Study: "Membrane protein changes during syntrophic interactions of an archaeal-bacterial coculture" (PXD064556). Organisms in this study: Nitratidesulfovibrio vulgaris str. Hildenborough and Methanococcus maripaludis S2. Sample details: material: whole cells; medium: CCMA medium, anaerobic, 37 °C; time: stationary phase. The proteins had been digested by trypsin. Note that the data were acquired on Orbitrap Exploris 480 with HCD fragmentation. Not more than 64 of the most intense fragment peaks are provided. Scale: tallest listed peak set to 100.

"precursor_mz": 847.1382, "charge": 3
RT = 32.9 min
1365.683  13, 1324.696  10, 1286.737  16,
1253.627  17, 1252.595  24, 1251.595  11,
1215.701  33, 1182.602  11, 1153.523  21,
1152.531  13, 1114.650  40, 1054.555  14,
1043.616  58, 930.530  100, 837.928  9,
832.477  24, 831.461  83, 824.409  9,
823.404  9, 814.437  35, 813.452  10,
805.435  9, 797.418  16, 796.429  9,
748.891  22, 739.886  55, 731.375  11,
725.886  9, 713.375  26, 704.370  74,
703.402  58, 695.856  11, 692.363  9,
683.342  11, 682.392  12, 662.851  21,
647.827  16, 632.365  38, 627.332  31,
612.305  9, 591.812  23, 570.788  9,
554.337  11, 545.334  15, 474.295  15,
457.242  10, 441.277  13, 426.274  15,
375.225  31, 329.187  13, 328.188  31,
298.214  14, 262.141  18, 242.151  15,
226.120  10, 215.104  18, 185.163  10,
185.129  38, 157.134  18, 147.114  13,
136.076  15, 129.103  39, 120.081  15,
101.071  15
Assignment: IALQQQDKEQAATALVQASAVLDK (0.99)
Formula: C109H187N31O38 | Monoisotopic mass: 2538.3653 Da | Share of listed intensity explained: 76% | Bond coverage: 21 of 23 | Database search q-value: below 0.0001 | Organism: Nitratidesulfovibrio vulgaris | Measured neutral mass: 2538.393 Da
Peak annotations:
imm Q	101.07
y1-H2O	129.10
y1	147.11
a2	157.13
b2	185.13
int(LQ)	242.15
y2	262.14
b3	298.21
int(VLD)	328.19
y3	375.23
b4	426.27
int(KEQA)	457.24
y4	474.30
y5	545.33
b5	554.34
b10++	591.81
b11++	627.33
y6	632.37
b12++	662.85
b6	682.39
y7	703.40
b13-H2O++	704.37
b13++	713.38
b14-H2O++	739.89
b14++	748.89
b15-H2O++	796.43
b7	797.42
b15++	805.44
y8-H2O	813.45
y8-NH3	814.44
y8	831.46
y9	930.53
y10	1043.62
b9	1054.56
y11	1114.65
y12	1215.70
y13	1286.74
b12	1324.70